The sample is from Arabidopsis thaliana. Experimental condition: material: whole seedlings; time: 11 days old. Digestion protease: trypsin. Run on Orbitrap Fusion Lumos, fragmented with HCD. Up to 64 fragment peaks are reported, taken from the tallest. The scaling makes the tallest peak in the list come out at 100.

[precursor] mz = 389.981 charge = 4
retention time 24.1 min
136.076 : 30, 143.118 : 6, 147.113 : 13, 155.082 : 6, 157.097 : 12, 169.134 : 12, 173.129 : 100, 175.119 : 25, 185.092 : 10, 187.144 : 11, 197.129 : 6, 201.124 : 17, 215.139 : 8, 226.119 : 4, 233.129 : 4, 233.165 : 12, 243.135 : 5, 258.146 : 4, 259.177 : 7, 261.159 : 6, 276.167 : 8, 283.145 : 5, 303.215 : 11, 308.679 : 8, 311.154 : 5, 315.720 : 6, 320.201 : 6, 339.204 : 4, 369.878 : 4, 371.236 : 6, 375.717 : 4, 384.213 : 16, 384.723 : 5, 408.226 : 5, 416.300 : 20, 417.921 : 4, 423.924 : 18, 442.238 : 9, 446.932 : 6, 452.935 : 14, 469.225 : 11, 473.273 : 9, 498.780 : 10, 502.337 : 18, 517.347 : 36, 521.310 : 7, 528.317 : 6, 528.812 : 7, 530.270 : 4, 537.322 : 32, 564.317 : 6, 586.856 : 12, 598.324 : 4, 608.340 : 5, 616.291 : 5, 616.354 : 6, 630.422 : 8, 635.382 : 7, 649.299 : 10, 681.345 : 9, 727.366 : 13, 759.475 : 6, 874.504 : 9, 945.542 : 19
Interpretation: SISPVKADELTLKR, probability 99%
Modified residues: none | Theoretical neutral mass: 1555.8934 Da | Explained intensity: 60% | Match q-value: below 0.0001 | Order taken from the database: S1-I2
Annotated peaks:
136.076 : 30 none, 143.118 : 6 none, 147.113 : 13 none, 155.082 : 6 none, 157.097 : 12 int(SP-CO), 169.134 : 12 int(PV-CO), 173.129 : 100 a2+, 175.119 : 25 y1+, 185.092 : 10 int(SP), 187.144 : 11 int(LT-CO), 197.129 : 6 int(PV), 201.124 : 17 b2+, 215.139 : 8 int(LT), 226.119 : 4 none, 233.129 : 4 none, 233.165 : 12 none, 243.135 : 5 int(EL), 258.146 : 4 none, 259.177 : 7 y4++, 261.159 : 6 none, 276.167 : 8 none, 283.145 : 5 none, 303.215 : 11 y2+, 308.679 : 8 none, 311.154 : 5 none, 315.720 : 6 y5++, 320.201 : 6 none, 339.204 : 4 none, 369.878 : 4 none, 371.236 : 6 y6-H2O++, 375.717 : 4 none, 384.213 : 16 none, 384.723 : 5 none, 408.226 : 5 none, 416.300 : 20 y3+, 417.921 : 4 none, 423.924 : 18 y11+++, 442.238 : 9 none, 446.932 : 6 none, 452.935 : 14 y12+++, 469.225 : 11 none, 473.273 : 9 y8++, 498.780 : 10 none, 502.337 : 18 none, 517.347 : 36 y4+, 521.310 : 7 none, 528.317 : 6 y9-H2O++, 528.812 : 7 y9-NH3++, 530.270 : 4 none, 537.322 : 32 y9++, 564.317 : 6 none, 586.856 : 12 y10++, 598.324 : 4 none, 608.340 : 5 none, 616.291 : 5 none, 616.354 : 6 none, 630.422 : 8 none, 635.382 : 7 y11++, 649.299 : 10 none, 681.345 : 9 none, 727.366 : 13 none, 759.475 : 6 y6+, 874.504 : 9 y7+, 945.542 : 19 y8+